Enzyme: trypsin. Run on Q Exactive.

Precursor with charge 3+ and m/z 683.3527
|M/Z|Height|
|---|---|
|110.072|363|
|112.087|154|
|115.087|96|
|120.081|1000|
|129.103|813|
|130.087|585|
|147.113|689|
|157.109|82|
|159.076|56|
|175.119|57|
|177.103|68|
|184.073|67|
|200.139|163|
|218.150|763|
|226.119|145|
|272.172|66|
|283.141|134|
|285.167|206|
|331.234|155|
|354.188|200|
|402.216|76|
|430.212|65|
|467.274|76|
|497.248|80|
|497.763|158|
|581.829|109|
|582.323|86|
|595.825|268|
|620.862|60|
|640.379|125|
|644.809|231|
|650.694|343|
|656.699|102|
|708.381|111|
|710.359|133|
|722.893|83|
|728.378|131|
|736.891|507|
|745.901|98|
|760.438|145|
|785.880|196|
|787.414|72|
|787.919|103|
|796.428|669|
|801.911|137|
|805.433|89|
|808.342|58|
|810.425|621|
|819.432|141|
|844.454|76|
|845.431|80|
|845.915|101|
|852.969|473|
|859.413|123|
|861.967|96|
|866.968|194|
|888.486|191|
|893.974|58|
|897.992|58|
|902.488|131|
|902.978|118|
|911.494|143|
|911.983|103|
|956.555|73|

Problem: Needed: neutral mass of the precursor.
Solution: Subtract 1.00728 from the m/z and multiply the result by 3: 2047.036 Da.

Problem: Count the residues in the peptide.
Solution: 17 amino acid residues.

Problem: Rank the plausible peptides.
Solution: RQS[Phospho]LNEQRPVPQGFIAK (0.99)

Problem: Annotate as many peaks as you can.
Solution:
m/z 112.087: Imm-R-NH3
m/z 120.081: Imm-F
m/z 129.103: y1-H2O
m/z 130.087: y1-NH3
m/z 147.113: y1
m/z 200.139: y2-H2O
m/z 218.150: y2
m/z 226.119: internal PQ
m/z 283.141: internal PQG
m/z 285.167: b2
m/z 331.234: y3
m/z 354.188: b3-H3PO4
m/z 430.212: internal PQGF
m/z 467.274: b4-H3PO4
m/z 497.763: b8-H3PO4²⁺
m/z 595.825: b10-H3PO4²⁺
m/z 620.862: y11²⁺
m/z 644.809: b10²⁺
m/z 650.694: parent-H3PO4³⁺
m/z 708.381: b12-H3PO4²⁺
m/z 710.359: b6-H3PO4
m/z 736.891: b13-H3PO4²⁺
m/z 760.438: y7
m/z 785.880: b13²⁺
m/z 808.342: b6
m/z 810.425: b14-H3PO4²⁺
m/z 859.413: b14²⁺
m/z 866.968: b15-H3PO4²⁺
m/z 902.488: b16-H3PO4²⁺
m/z 956.555: y9

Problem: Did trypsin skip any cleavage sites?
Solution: The enzyme failed to cut after R1, giving a count of 1.

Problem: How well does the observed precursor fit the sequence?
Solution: The theoretical m/z is 683.3528, which gives an error of -0.1 ppm.

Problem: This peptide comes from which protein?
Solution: Conidiation-specific protein 8 (con-8, P10169), residues 149 to 165.

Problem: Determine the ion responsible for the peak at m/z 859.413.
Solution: The peak at m/z 859.413 is assigned to b14²⁺, which represents the first 14 residues (RQSLNEQRPVPQGF), charge 2+.